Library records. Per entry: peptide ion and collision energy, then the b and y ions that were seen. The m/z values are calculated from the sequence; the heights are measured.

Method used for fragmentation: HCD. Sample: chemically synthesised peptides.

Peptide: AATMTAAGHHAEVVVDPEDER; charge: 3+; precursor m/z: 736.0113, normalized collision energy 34
<peaks>
mz: 143.08 | rel_int: 11 | annotation: b2
mz: 175.12 | rel_int: 10 | annotation: y1
mz: 244.13 | rel_int: 21 | annotation: b3
mz: 304.16 | rel_int: 35 | annotation: y2
mz: 323.15 | rel_int: 4 | annotation: y5++
mz: 375.17 | rel_int: 1 | annotation: b4
mz: 380.66 | rel_int: 1 | annotation: y6++
mz: 419.19 | rel_int: 5 | annotation: y3
mz: 475.22 | rel_int: 1 | annotation: b10++
mz: 476.22 | rel_int: 2 | annotation: b5
mz: 510.74 | rel_int: 1 | annotation: b11++
mz: 548.23 | rel_int: 1 | annotation: y4
mz: 575.26 | rel_int: 13 | annotation: b12++
mz: 624.79 | rel_int: 7 | annotation: b13++
mz: 645.28 | rel_int: 100 | annotation: y5
mz: 675.31 | rel_int: 2 | annotation: b8
mz: 697.83 | rel_int: 4 | annotation: y12++
mz: 760.31 | rel_int: 13 | annotation: y6
mz: 766.36 | rel_int: 2 | annotation: y13++
mz: 794.87 | rel_int: 3 | annotation: y14++
mz: 812.37 | rel_int: 1 | annotation: b9
mz: 830.39 | rel_int: 6 | annotation: y15++
mz: 859.38 | rel_int: 15 | annotation: y7
mz: 865.91 | rel_int: 8 | annotation: y16++
mz: 916.43 | rel_int: 15 | annotation: y17++
mz: 949.43 | rel_int: 1 | annotation: b10
mz: 958.45 | rel_int: 13 | annotation: y8
mz: 981.95 | rel_int: 6 | annotation: y18++
mz: 1032.48 | rel_int: 4 | annotation: y19++
mz: 1057.52 | rel_int: 8 | annotation: y9
mz: 1067.99 | rel_int: 1 | annotation: y20++
mz: 1149.51 | rel_int: 2 | annotation: b12
mz: 1186.56 | rel_int: 10 | annotation: y10
mz: 1248.58 | rel_int: 2 | annotation: b13
mz: 1257.60 | rel_int: 14 | annotation: y11
mz: 1347.65 | rel_int: 1 | annotation: b14
mz: 1394.65 | rel_int: 9 | annotation: y12
mz: 1588.73 | rel_int: 1 | annotation: y14
mz: 1659.77 | rel_int: 1 | annotation: y15
</peaks>

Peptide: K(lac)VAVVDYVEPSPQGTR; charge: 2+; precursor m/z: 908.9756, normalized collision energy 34
<peaks>
mz: 175.12 | rel_int: 28 | annotation: y1
mz: 300.19 | rel_int: 57 | annotation: b2
mz: 371.23 | rel_int: 98 | annotation: b3
mz: 470.30 | rel_int: 30 | annotation: b4
mz: 558.30 | rel_int: 9 | annotation: y5
mz: 742.38 | rel_int: 100 | annotation: y7
mz: 871.43 | rel_int: 43 | annotation: y8
mz: 970.50 | rel_int: 34 | annotation: y9
mz: 1133.56 | rel_int: 73 | annotation: y10
mz: 1248.59 | rel_int: 82 | annotation: y11
mz: 1347.65 | rel_int: 84 | annotation: y12
mz: 1446.72 | rel_int: 34 | annotation: y13
mz: 1517.76 | rel_int: 52 | annotation: y14
</peaks>

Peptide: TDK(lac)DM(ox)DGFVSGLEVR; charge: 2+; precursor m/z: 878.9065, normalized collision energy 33
<peaks>
mz: 175.12 | rel_int: 56 | annotation: y1
mz: 217.08 | rel_int: 9 | annotation: b2
mz: 274.19 | rel_int: 49 | annotation: y2
mz: 403.23 | rel_int: 28 | annotation: y3
mz: 417.20 | rel_int: 30 | annotation: b3
mz: 532.22 | rel_int: 14 | annotation: b4
mz: 549.23 | rel_int: 11 | annotation: b9++
mz: 573.34 | rel_int: 37 | annotation: y5
mz: 660.37 | rel_int: 100 | annotation: y6
mz: 759.44 | rel_int: 51 | annotation: y7
mz: 906.50 | rel_int: 28 | annotation: y8
mz: 963.53 | rel_int: 66 | annotation: y9
mz: 1078.55 | rel_int: 47 | annotation: y10
mz: 1225.59 | rel_int: 14 | annotation: y11
mz: 1340.62 | rel_int: 22 | annotation: y12
</peaks>

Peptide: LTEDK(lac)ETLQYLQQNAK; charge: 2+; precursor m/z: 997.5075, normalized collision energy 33
<peaks>
mz: 147.11 | rel_int: 78 | annotation: y1
mz: 215.14 | rel_int: 58 | annotation: b2
mz: 218.15 | rel_int: 19 | annotation: y2
mz: 332.19 | rel_int: 38 | annotation: y3
mz: 460.25 | rel_int: 64 | annotation: y4
mz: 588.31 | rel_int: 65 | annotation: y5
mz: 701.39 | rel_int: 76 | annotation: y6
mz: 788.37 | rel_int: 23 | annotation: b6
mz: 864.46 | rel_int: 100 | annotation: y7
mz: 992.52 | rel_int: 55 | annotation: y8
mz: 1105.60 | rel_int: 49 | annotation: y9
mz: 1206.65 | rel_int: 98 | annotation: y10
mz: 1335.69 | rel_int: 70 | annotation: y11
mz: 1650.83 | rel_int: 25 | annotation: y13
</peaks>

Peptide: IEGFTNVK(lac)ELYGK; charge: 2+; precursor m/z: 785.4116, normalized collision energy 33
<peaks>
mz: 147.11 | rel_int: 38 | annotation: y1
mz: 204.13 | rel_int: 64 | annotation: y2
mz: 243.13 | rel_int: 100 | annotation: b2
mz: 300.16 | rel_int: 70 | annotation: b3
mz: 367.20 | rel_int: 65 | annotation: y3
mz: 480.28 | rel_int: 44 | annotation: y4
mz: 548.27 | rel_int: 6 | annotation: b5
mz: 609.32 | rel_int: 52 | annotation: y5
mz: 662.31 | rel_int: 10 | annotation: b6
mz: 712.36 | rel_int: 9 | annotation: b12++
mz: 761.38 | rel_int: 5 | annotation: b7
mz: 809.44 | rel_int: 95 | annotation: y6
mz: 908.51 | rel_int: 34 | annotation: y7
mz: 961.50 | rel_int: 8 | annotation: b8
mz: 1022.55 | rel_int: 56 | annotation: y8
mz: 1090.54 | rel_int: 5 | annotation: b9
mz: 1123.60 | rel_int: 89 | annotation: y9
mz: 1270.67 | rel_int: 12 | annotation: y10
mz: 1327.69 | rel_int: 84 | annotation: y11
mz: 1456.73 | rel_int: 20 | annotation: y12
</peaks>

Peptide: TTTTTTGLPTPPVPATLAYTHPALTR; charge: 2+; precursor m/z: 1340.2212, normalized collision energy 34
<peaks>
mz: 175.12 | rel_int: 23 | annotation: y1
mz: 203.10 | rel_int: 21 | annotation: b2
mz: 557.34 | rel_int: 68 | annotation: y5
mz: 664.31 | rel_int: 12 | annotation: b7
mz: 694.40 | rel_int: 18 | annotation: y6
mz: 706.39 | rel_int: 12 | annotation: y13++
mz: 795.45 | rel_int: 15 | annotation: y7
mz: 852.98 | rel_int: 85 | annotation: y16++
mz: 958.51 | rel_int: 18 | annotation: y8
mz: 1029.55 | rel_int: 19 | annotation: y9
mz: 1411.77 | rel_int: 100 | annotation: y13
mz: 1607.89 | rel_int: 25 | annotation: y15
mz: 1704.94 | rel_int: 66 | annotation: y16
mz: 1903.04 | rel_int: 91 | annotation: y18
</peaks>

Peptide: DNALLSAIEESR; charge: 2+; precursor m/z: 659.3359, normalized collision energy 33
<peaks>
mz: 175.12 | rel_int: 9 | annotation: y1
mz: 230.08 | rel_int: 84 | annotation: b2
mz: 262.15 | rel_int: 16 | annotation: y2
mz: 301.11 | rel_int: 95 | annotation: b3
mz: 391.19 | rel_int: 9 | annotation: y3
mz: 414.20 | rel_int: 21 | annotation: b4
mz: 520.24 | rel_int: 13 | annotation: y4
mz: 527.28 | rel_int: 3 | annotation: b5
mz: 633.32 | rel_int: 17 | annotation: y5
mz: 704.36 | rel_int: 25 | annotation: y6
mz: 791.39 | rel_int: 100 | annotation: y7
mz: 904.47 | rel_int: 88 | annotation: y8
mz: 1017.56 | rel_int: 29 | annotation: y9
mz: 1088.59 | rel_int: 10 | annotation: y10
</peaks>

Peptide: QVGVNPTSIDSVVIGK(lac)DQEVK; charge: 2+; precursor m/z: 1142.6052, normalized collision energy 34
<peaks>
mz: 147.11 | rel_int: 29 | annotation: y1
mz: 228.13 | rel_int: 31 | annotation: b2
mz: 285.16 | rel_int: 34 | annotation: b3
mz: 503.28 | rel_int: 17 | annotation: y4
mz: 618.31 | rel_int: 24 | annotation: y5
mz: 818.43 | rel_int: 17 | annotation: y6
mz: 875.45 | rel_int: 100 | annotation: y7
mz: 988.53 | rel_int: 39 | annotation: y8
mz: 1087.60 | rel_int: 38 | annotation: y9
mz: 1186.67 | rel_int: 15 | annotation: y10
mz: 1273.70 | rel_int: 31 | annotation: y11
mz: 1388.73 | rel_int: 32 | annotation: y12
mz: 1588.84 | rel_int: 17 | annotation: y14
</peaks>

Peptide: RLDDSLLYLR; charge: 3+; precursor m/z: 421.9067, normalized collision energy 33
<peaks>
mz: 175.12 | rel_int: 55 | annotation: y1
mz: 270.19 | rel_int: 5 | annotation: b2
mz: 288.20 | rel_int: 30 | annotation: y2
mz: 294.14 | rel_int: 2 | annotation: b5++
mz: 385.22 | rel_int: 22 | annotation: b3
mz: 451.27 | rel_int: 100 | annotation: y3
mz: 500.25 | rel_int: 89 | annotation: b4
mz: 564.35 | rel_int: 88 | annotation: y4
mz: 587.28 | rel_int: 90 | annotation: b5
mz: 677.43 | rel_int: 7 | annotation: y5
mz: 700.36 | rel_int: 39 | annotation: b6
mz: 813.45 | rel_int: 3 | annotation: b7
</peaks>

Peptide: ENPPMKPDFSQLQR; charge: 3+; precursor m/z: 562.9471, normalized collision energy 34
<peaks>
mz: 175.12 | rel_int: 36 | annotation: y1
mz: 244.09 | rel_int: 17 | annotation: b2
mz: 303.18 | rel_int: 8 | annotation: y2
mz: 416.26 | rel_int: 17 | annotation: y3
mz: 495.75 | rel_int: 7 | annotation: y8++
mz: 544.32 | rel_int: 14 | annotation: y4
mz: 559.80 | rel_int: 21 | annotation: y9++
mz: 625.32 | rel_int: 2 | annotation: y10++
mz: 631.35 | rel_int: 20 | annotation: y5
mz: 673.85 | rel_int: 42 | annotation: y11++
mz: 722.37 | rel_int: 60 | annotation: y12++
mz: 778.42 | rel_int: 19 | annotation: y6
mz: 893.45 | rel_int: 9 | annotation: y7
mz: 990.50 | rel_int: 100 | annotation: y8
mz: 1118.60 | rel_int: 8 | annotation: y9
mz: 1249.64 | rel_int: 7 | annotation: y10
mz: 1346.69 | rel_int: 6 | annotation: y11
</peaks>

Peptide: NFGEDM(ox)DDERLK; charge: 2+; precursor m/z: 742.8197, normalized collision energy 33
<peaks>
mz: 147.11 | rel_int: 93 | annotation: y1
mz: 260.20 | rel_int: 25 | annotation: y2
mz: 262.12 | rel_int: 55 | annotation: b2
mz: 319.14 | rel_int: 19 | annotation: b3
mz: 416.30 | rel_int: 23 | annotation: y3
mz: 545.34 | rel_int: 58 | annotation: y4
mz: 583.75 | rel_int: 21 | annotation: y9++
mz: 612.26 | rel_int: 52 | annotation: y10++
mz: 660.37 | rel_int: 19 | annotation: y5
mz: 775.39 | rel_int: 35 | annotation: y6
mz: 1037.46 | rel_int: 57 | annotation: y8
mz: 1166.50 | rel_int: 27 | annotation: y9
mz: 1223.52 | rel_int: 100 | annotation: y10
</peaks>

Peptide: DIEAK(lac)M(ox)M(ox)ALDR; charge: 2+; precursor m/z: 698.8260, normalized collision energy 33
<peaks>
mz: 175.12 | rel_int: 63 | annotation: y1
mz: 229.12 | rel_int: 100 | annotation: b2
mz: 290.15 | rel_int: 49 | annotation: y2
mz: 358.16 | rel_int: 46 | annotation: b3
mz: 384.67 | rel_int: 4 | annotation: y6++
mz: 403.23 | rel_int: 35 | annotation: y3
mz: 429.20 | rel_int: 11 | annotation: b4
mz: 474.27 | rel_int: 43 | annotation: y4
mz: 484.73 | rel_int: 29 | annotation: y7++
mz: 520.25 | rel_int: 11 | annotation: y8++
mz: 621.30 | rel_int: 43 | annotation: y5
mz: 629.31 | rel_int: 4 | annotation: b5
mz: 768.34 | rel_int: 70 | annotation: y6
mz: 968.45 | rel_int: 31 | annotation: y7
mz: 1039.49 | rel_int: 40 | annotation: y8
mz: 1168.53 | rel_int: 28 | annotation: y9
</peaks>

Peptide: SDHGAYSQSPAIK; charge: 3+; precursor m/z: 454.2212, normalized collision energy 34
<peaks>
mz: 147.11 | rel_int: 100 | annotation: y1
mz: 214.65 | rel_int: 23 | annotation: y4++
mz: 260.20 | rel_int: 53 | annotation: y2
mz: 331.23 | rel_int: 30 | annotation: y3
mz: 340.13 | rel_int: 26 | annotation: b3
mz: 359.64 | rel_int: 15 | annotation: b7++
mz: 397.15 | rel_int: 57 | annotation: b4
mz: 428.29 | rel_int: 92 | annotation: y4
mz: 447.24 | rel_int: 10 | annotation: y8++
mz: 468.18 | rel_int: 81 | annotation: b5
mz: 515.32 | rel_int: 79 | annotation: y5
mz: 631.25 | rel_int: 37 | annotation: b6
mz: 643.38 | rel_int: 17 | annotation: y6
mz: 718.28 | rel_int: 10 | annotation: b7
mz: 730.41 | rel_int: 41 | annotation: y7
</peaks>